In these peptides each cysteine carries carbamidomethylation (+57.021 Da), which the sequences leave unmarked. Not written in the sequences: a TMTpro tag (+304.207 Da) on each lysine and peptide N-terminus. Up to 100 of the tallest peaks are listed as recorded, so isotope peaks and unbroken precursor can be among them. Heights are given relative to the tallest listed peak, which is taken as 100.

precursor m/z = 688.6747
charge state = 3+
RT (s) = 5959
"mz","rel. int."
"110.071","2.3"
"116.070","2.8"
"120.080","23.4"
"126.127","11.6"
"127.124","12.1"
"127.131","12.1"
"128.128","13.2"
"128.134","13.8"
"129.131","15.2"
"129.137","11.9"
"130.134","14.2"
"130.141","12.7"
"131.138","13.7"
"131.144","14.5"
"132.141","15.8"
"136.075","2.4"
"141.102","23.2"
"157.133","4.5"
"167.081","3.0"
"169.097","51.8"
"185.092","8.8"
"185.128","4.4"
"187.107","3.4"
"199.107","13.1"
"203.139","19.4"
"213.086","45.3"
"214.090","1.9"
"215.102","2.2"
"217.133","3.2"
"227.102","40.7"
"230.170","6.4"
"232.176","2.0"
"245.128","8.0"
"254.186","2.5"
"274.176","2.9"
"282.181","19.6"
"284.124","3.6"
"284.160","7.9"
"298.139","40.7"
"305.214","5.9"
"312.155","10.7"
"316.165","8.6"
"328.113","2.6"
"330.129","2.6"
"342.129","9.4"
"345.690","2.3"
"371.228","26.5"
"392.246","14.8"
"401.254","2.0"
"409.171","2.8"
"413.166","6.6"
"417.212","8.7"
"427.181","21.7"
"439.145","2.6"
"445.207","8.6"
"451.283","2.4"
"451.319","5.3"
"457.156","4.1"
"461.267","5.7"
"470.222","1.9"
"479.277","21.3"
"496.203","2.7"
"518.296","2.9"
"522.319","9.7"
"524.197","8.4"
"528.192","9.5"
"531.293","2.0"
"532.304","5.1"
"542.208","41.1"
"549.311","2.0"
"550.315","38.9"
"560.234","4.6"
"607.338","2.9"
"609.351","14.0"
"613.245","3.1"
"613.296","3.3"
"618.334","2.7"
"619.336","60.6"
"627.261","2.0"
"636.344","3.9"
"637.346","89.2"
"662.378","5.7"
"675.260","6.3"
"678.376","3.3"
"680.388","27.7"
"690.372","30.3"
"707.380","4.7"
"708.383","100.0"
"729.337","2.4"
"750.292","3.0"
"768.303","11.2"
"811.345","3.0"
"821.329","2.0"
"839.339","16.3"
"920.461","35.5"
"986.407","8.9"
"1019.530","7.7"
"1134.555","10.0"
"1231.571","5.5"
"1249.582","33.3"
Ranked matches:
- SSASAPDVDDPEAFPALA - 99%
Mods: only the fixed ones
Formula: C84[13C]7H139N19[15N]2O33
Measured neutral mass: 2063.002 Da
Order taken from the database: P6-D7, P11-A13, L17-A18
Fragment annotation: [(708.383, "b5"), (637.346, "b4"), (619.336, "b4-H2O"), (169.097, "int. AP"), (213.086, "int. PD"), (542.208, "int. PDVDD"), (227.102, "int. PE"), (298.139, "int. PEA"), (550.315, "b3"), (920.461, "b7"), (1249.582, "b10"), (690.372, "b5-H2O"), (680.388, "a5"), (371.228, "y4"), (120.080, "imm(F)"), (141.102, "int. AP-CO"), (427.181, "int. PDVD"), (479.277, "b2"), (282.181, "int. PAL"), (203.139, "y2"), (132.141, "reporter"), (129.131, "reporter"), (392.246, "b1"), (131.144, "reporter"), (130.134, "reporter"), (609.351, "a4"), (128.134, "reporter"), (131.138, "reporter"), (128.128, "reporter"), (199.107, "int. PE-CO"), (130.141, "reporter"), (127.124, "reporter"), (127.131, "reporter"), (129.137, "reporter"), (126.127, "reporter"), (312.155, "int. PDV"), (1134.555, "b9"), (522.319, "a3"), (342.129, "int. DPE"), (185.092, "int. PD-CO"), (445.207, "int. PEAF"), (316.165, "int. AFP"), (245.128, "int. FP"), (1019.530, "b8"), (413.166, "int. DPEA"), (305.214, "whole tag"), (461.267, "b2-H2O"), (1231.571, "b10-H2O"), (532.304, "b3-H2O"), (185.128, "y2-H2O"), (457.156, "int. DDPE"), (284.124, "int. APD"), (187.107, "int. DV-CO"), (613.296, "int. PEAFPA"), (217.133, "int. FP-CO"), (274.176, "y3"), (518.296, "y5"), (330.129, "int. DVD"), (328.113, "int. DDP"), (451.283, "a2"), (215.102, "int. DV"), (214.090, "int. PD+i")]

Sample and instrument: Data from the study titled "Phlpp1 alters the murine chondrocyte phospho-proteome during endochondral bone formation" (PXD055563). This one is from Mus musculus. Sample conditions: material: chondrocytes; extract: total protein (unenriched); fraction: 10. Proteolytic enzyme: trypsin. The instrument was Orbitrap Fusion Lumos.